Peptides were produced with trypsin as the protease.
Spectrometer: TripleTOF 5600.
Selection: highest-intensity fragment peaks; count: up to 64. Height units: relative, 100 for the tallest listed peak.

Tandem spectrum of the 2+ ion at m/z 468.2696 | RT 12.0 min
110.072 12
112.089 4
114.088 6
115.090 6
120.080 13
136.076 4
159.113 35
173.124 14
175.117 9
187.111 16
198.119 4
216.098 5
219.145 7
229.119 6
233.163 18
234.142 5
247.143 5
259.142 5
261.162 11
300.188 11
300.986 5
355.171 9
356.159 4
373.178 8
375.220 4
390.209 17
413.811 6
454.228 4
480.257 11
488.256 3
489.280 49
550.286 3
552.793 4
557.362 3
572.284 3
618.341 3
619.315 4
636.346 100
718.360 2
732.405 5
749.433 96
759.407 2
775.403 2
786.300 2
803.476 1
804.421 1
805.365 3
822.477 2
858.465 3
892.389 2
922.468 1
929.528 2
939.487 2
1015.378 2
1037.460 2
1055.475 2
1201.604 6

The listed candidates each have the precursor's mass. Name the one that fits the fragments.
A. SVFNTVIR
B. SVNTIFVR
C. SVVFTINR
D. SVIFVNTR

Candidate D, SVIFVNTR. Looking at matched b and y ions, we get 4 for A, 4 for B, 4 for C and 8 for D.

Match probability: 0.99
Fragment annotation:
175.117 → y1
390.209 → y3
489.280 → y4
636.346 → y5
749.433 → y6
375.220 → y6²⁺
187.111 → b2
300.188 → b3
259.142 → y2-NH3
373.178 → y3-NH3
618.341 → y5-H2O
619.315 → y5-NH3
732.405 → y6-NH3
159.113 → a2
216.098 → internal-NT
233.163 → internal-IF-CO
247.143 → internal-FV
261.162 → internal-IF
120.080 → Imm-F